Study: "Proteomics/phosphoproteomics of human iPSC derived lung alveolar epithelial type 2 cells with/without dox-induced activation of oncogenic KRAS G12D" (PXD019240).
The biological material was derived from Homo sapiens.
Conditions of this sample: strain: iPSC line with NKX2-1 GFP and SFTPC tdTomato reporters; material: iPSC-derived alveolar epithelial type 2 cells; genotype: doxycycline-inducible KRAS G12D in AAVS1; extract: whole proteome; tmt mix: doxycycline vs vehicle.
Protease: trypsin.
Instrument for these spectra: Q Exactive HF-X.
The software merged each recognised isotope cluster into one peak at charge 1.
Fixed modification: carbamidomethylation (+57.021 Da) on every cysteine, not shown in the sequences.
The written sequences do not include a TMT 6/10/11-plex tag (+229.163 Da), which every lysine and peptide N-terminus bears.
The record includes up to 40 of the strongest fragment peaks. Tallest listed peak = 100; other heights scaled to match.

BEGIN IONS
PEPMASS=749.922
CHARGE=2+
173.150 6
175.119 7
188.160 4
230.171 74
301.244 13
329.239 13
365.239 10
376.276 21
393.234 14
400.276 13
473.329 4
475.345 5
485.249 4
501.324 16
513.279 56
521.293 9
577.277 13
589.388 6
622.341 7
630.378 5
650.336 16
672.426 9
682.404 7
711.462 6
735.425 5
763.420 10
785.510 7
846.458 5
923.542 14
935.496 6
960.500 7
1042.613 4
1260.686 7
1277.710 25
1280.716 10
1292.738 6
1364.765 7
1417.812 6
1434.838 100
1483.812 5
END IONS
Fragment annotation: tag ion at 230.171, a1 at 365.239, y1 at 376.276, b1 at 393.234, y2 at 475.345, b2 at 521.293, y3 at 589.388, a3 at 622.341, b3 at 650.336, y4-CH4SO at 672.426, a4 at 735.425, b4 at 763.420, y5-CH4SO at 785.510, b5-CH4SO at 846.458, b6-CH4SO at 960.500, y7-CH4SO at 1042.613
Interpretation: YQELM[+15.9949]NVK - 99%
Mods: oxidation on M5; Molecular formula: C61[13C]8H113N13[15N]2O19S; Backbone bonds with an ion: 7 of 7